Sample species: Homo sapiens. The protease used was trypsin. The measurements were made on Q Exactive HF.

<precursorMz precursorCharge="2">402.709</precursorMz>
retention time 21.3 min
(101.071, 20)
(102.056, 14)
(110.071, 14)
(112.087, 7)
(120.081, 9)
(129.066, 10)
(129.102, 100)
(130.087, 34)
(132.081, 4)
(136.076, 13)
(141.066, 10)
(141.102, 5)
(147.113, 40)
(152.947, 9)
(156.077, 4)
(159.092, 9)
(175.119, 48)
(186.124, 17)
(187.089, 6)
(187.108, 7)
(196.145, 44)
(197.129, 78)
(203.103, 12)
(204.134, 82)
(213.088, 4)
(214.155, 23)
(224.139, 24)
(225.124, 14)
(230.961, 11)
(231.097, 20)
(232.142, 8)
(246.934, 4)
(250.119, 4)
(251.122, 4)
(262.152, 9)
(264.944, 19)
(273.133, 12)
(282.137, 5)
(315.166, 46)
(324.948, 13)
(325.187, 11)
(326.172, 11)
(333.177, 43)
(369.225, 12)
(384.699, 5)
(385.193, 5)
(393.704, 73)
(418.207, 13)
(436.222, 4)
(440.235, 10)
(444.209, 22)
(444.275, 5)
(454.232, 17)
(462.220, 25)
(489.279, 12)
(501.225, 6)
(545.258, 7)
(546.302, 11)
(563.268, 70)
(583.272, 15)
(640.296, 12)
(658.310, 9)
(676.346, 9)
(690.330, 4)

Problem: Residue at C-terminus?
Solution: That is lysine (K).

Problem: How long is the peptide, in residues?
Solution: Residues: 7.

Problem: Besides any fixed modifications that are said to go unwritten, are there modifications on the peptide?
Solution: The answer is no.

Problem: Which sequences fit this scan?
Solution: QLTEEGK
Confidence: 99%

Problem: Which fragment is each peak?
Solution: y1 = 147.11; y2 = 204.13; y3 = 333.18; y4 = 462.22; y5 = 563.27; y5++ = 282.14; y6 = 676.35; b6 = 658.31; y1-H2O = 129.10; y1-NH3 = 130.09; y2-H2O = 186.12; y2-NH3 = 187.11; y3-H2O = 315.17; y4-H2O = 444.21; y5-H2O = 545.26; y5-H2O++ = 273.13; b2-H2O = 224.14; b2-NH3 = 225.12; b3-H2O = 325.19; b3-NH3 = 326.17; b4-H2O = 454.23; b5-H2O = 583.27; b6-H2O = 640.30; a1 = 101.07; a2 = 214.16; p-H2O++ = 393.70; internal-TE-CO = 203.10; internal-TE-H2O = 213.09; internal-TE = 231.10; immonium E = 102.06

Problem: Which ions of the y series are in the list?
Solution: y1, y2, y3, y4, y5 and y6.

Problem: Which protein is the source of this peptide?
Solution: Protein FAM151A (FAM151A, Q8WW52), residues 159 to 165.